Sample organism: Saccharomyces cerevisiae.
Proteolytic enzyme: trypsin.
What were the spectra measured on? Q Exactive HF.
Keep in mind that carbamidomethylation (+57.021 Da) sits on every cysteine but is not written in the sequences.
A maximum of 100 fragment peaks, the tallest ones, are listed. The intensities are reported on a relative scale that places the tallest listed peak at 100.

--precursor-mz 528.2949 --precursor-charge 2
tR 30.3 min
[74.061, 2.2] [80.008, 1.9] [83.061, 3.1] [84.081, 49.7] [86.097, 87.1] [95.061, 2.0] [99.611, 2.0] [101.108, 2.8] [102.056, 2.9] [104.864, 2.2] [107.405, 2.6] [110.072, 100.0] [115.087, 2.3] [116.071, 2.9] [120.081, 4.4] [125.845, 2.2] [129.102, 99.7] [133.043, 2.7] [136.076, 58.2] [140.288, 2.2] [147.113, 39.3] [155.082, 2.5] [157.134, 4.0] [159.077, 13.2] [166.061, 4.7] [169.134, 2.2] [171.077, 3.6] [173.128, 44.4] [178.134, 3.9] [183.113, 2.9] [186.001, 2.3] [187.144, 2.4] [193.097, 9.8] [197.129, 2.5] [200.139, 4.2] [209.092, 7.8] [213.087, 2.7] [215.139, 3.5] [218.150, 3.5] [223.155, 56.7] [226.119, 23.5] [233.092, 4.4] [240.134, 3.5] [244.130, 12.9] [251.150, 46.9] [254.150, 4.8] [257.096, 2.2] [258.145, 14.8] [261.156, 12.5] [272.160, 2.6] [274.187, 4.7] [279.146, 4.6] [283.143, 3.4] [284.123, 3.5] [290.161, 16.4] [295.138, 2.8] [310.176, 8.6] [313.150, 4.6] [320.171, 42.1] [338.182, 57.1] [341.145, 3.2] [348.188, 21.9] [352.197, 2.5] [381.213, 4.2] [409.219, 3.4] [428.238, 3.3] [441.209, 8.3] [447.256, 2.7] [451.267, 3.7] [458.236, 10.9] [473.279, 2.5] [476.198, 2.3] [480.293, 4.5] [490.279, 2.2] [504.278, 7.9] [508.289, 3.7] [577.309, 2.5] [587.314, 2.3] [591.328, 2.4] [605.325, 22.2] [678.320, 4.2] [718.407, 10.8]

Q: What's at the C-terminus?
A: Lysine (K)

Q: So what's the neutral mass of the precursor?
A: The value is 1054.575 Da, the product of (m/z − 1.00728) and 2.

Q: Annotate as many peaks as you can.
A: 147.113 = y1 | 261.156 = y2 | 348.188 = y3 | 447.256 = y4 | 504.278 = y5 | 605.325 = y6 | 718.407 = y7 | 428.238 = y8^2 | 338.182 = b3 | 451.267 = b4 | 129.102 = y1-18 | 244.130 = y2-17 | 587.314 = y6-18 | 183.113 = b2-18 | 320.171 = b3-18 | 591.328 = b6-18 | 173.128 = a2 | 159.077 = internal TG | 187.144 = internal IT-28 | 197.129 = internal IT-18 | 215.139 = internal IT | 223.155 = internal IH-28 | 240.134 = internal TGV-18 | 251.150 = internal IH | 254.150 = internal ITG-18 | 258.145 = internal TGV | 272.160 = internal ITG | 352.197 = internal HIT | 409.219 = internal HITG | 74.061 = imm T | 84.081 = imm K-17 | 86.097 = imm L/I | 101.108 = imm K | 110.072 = imm H

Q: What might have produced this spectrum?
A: SIHITGVSNK (confidence 0.99)